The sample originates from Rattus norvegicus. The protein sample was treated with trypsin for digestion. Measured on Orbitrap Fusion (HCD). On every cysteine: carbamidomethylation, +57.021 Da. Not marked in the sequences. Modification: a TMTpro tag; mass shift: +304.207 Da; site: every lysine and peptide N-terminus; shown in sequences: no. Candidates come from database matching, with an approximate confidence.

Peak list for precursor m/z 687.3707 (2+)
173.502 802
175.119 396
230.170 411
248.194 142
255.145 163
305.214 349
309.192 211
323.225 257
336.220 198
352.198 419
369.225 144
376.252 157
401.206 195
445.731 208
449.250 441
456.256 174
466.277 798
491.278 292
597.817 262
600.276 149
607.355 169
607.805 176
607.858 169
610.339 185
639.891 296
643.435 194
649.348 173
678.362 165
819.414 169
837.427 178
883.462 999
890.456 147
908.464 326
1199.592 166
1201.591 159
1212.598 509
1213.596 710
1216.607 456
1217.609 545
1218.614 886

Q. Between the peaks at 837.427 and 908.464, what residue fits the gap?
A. The two peaks differ by 71.037; this matches alanine (A), residue mass 71.037.

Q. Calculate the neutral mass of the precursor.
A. Subtract 1.00728 from the m/z and multiply the result by 2: 1372.727 Da.

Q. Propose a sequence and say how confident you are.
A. ADGTTSAPPPR, probability 99%

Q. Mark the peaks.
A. 175.119 = y1 | 255.145 = y2-NH3 | 305.214 = whole tag | 352.198 = y3-NH3 | 369.225 = y3 | 376.252 = b1 | 449.250 = y4-NH3 | 466.277 = y4 | 491.278 = b2 | 649.348 = b4 | 678.362 = precursor-H2O++ | 819.414 = b6-H2O | 837.427 = b6 | 883.462 = y9 | 890.456 = b7-H2O | 908.464 = b7

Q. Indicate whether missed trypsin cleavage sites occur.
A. The peptide contains none.

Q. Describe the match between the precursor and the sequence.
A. Theory gives m/z 687.3708; the error is then -0.2 ppm.